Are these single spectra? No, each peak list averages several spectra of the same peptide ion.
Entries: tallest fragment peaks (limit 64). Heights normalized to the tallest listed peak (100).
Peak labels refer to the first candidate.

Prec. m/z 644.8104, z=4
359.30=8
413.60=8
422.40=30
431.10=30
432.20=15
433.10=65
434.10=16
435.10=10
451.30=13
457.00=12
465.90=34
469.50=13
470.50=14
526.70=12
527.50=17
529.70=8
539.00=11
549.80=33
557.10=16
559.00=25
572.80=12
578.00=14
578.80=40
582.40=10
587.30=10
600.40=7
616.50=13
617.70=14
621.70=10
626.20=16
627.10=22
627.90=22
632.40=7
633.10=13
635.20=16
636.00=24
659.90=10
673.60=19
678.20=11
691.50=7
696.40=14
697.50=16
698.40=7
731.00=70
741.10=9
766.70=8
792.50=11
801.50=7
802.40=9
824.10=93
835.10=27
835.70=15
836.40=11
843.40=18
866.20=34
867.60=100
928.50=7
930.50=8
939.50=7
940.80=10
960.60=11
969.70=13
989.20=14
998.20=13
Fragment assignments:
867.60 y15²⁺
824.10 y14²⁺
731.00 y13²⁺
578.80 y15³⁺
465.90 b9²⁺
549.80 y14³⁺
422.40 b8²⁺
559.00 b10²⁺
673.60 y12²⁺ or b12²⁺
843.40 b8
527.50 y5
696.40 b7
969.70 y17²⁺
616.50 y11²⁺ or b11²⁺
451.30 b4-H2O
998.20 y18²⁺
582.40 b5
930.50 b9
359.30 y3
939.50 y9-NH3
Assignment: RPSQLGGFSWDNC[Carbamidomethyl]DEGKDPAVIK
Assignment confidence: confident, 99%
Alternative assignments: nothing close
PTMs: carbamidomethylation on C13; Elemental formula: C111H170N32O37S; Calculated monoisotopic mass: 2575.2125 Da; Share of listed intensity explained: 47%; Bonds covered: 8 of 22; Residues the ladder does not order: R1-L5, D11-D18, P19-A20, V21-K23

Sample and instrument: The sample derives from Rattus norvegicus. The experiment used CID for fragmentation. Low-resolution MS/MS; allow 0.5 m/z on fragment masses.